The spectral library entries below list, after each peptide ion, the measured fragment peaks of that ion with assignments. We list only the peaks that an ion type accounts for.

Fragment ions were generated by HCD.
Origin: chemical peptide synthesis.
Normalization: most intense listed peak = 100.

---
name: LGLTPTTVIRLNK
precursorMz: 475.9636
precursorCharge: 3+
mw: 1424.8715
MZ: [129.1021, 143.1174, 147.1117, 171.1127, 187.1428, 197.1277, 199.1066, 215.1384, 254.1486, 261.1573, 272.1592, 284.1965, 367.2340, 385.2442, 422.2758, 469.9642, 472.7962, 512.3179, 521.3234, 530.3384, 562.8435, 571.8476, 619.8827, 628.3889, 643.4226, 647.8956, 656.9003, 742.4937, 843.5402, 944.5884, 1041.6379]
I: [7, 7, 4, 17, 4, 2, 4, 4, 3, 3, 6, 6, 3, 5, 2, 6, 4, 4, 100, 3, 6, 45, 3, 9, 8, 15, 42, 4, 8, 6, 12]
label: ["y1-H2O", "a2", "y1", "b2", "int. LT-CO", "int. LT-H2O", "int. TP", "int. LT", "int. GLT-H2O", "y2", "int. GLT", "b3", "b4-H2O", "b4", "y7^2+", "parent-H2O^3+", "y8^2+", "y9-H2O^2+", "y9^2+", "y4", "y10-H2O^2+", "y10^2+", "y11-NH3^2+", "y11^2+", "y5", "y12-H2O^2+", "y12^2+", "y6", "y7", "y8", "y9"]
Certainty: very high